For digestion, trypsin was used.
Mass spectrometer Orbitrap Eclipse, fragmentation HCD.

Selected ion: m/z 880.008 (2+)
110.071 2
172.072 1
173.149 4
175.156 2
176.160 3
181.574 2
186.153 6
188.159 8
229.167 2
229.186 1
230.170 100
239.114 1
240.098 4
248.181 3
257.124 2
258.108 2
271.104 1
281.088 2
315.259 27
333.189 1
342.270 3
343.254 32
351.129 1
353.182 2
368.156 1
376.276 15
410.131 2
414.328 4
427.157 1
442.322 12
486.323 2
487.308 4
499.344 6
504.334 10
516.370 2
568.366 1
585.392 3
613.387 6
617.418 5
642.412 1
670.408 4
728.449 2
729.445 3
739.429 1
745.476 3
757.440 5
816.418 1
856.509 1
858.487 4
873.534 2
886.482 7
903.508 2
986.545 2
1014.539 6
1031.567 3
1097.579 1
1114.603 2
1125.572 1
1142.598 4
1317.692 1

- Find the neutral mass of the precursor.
  Applying (m/z − 1.00728) × 2 yields 1758.001 Da.

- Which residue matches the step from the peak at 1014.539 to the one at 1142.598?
  The gap is 128.059, which matches glutamine (Q), residue mass 128.059.

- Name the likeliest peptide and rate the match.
  (tmt)-IVGNGSEQQLQK(tmt) (secure, 99%)

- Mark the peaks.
  - 230.170: whole tag
- 343.254: b_1
- 315.259: a_1
- 376.276: y_1
- 442.322: b_2
- 504.334: y_2
- 886.482: b_7
- 499.344: b_3
- 613.387: b_4
- 1014.539: b_8
- 617.418: y_3
- 757.440: b_6
- 670.408: b_5
- 487.308: y_2-NH3
- 240.098: int. EQ-H2O
- 1142.598: b_9
- 414.328: a_2
- 858.487: a_7
- 729.445: a_6
- 585.392: a_4
- 745.476: y_4
- 257.124: int. QQ
- 986.545: a_8
- 1114.603: a_9
- 486.323: y_2-H2O
- 728.449: y_4-NH3
- 873.534: y_5
- 258.108: int. EQ
- 1317.692: y_10
- 856.509: y_5-NH3
- 739.429: b_6-H2O
- 172.072: int. GN
- 1125.572: b_9-NH3
- 642.412: a_5

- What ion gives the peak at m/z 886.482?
  m/z 886.482 represents b_7, namely the first 7 residues (IVGNGSE), charge 1+.

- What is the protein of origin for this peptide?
  Rab GTPase-activating protein 1 (Rabgap1, A2AWA9), residues 51 to 62.

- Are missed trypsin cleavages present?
  No missed sites.